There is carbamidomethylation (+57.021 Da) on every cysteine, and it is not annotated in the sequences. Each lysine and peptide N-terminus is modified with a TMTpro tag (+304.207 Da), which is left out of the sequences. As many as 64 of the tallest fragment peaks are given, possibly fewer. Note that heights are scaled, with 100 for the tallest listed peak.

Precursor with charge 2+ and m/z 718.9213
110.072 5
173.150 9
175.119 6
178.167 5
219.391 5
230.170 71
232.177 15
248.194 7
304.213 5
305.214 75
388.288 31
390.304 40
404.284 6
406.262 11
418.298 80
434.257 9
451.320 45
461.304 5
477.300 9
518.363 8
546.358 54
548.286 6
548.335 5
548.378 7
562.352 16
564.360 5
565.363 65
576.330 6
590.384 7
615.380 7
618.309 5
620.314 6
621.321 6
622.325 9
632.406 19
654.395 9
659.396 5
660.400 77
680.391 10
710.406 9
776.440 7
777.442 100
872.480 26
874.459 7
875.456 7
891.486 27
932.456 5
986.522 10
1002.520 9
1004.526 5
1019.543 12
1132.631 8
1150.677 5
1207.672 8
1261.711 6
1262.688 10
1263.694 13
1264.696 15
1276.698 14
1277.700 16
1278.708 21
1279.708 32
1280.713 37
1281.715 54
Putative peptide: LQNPDNK (confidence 0.99)
Error: +0.0 ppm; Intensity explained: 56%; Bond coverage: 6 of 6; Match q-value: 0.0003
Assigned peaks: y4+ (777.442) | b1+ (418.298) | b3+ (660.400) | intact tag (305.214) | y2+ (565.363) | b2+ (546.358) | y1+ (451.320) | a1+ (390.304) | y5+ (891.486) | b5+ (872.480) | a3+ (632.406) | y6+ (1019.543) | y3+ (680.391) | b6+ (986.522) | y6-NH3+ (1002.520) | parent-NH3++ (710.406) | a2+ (518.363) | y5-NH3+ M+1 (875.456) | y5-NH3+ (874.459) | y2-NH3+ (548.335)

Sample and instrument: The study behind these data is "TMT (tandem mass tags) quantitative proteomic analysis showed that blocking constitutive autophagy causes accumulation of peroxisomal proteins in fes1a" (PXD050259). The biological source of the sample is Arabidopsis thaliana. Conditions of this sample: material: seedlings; medium: MS solid medium. Digestion: trypsin. The spectra come from Q Exactive HF, and fragmentation was by HCD.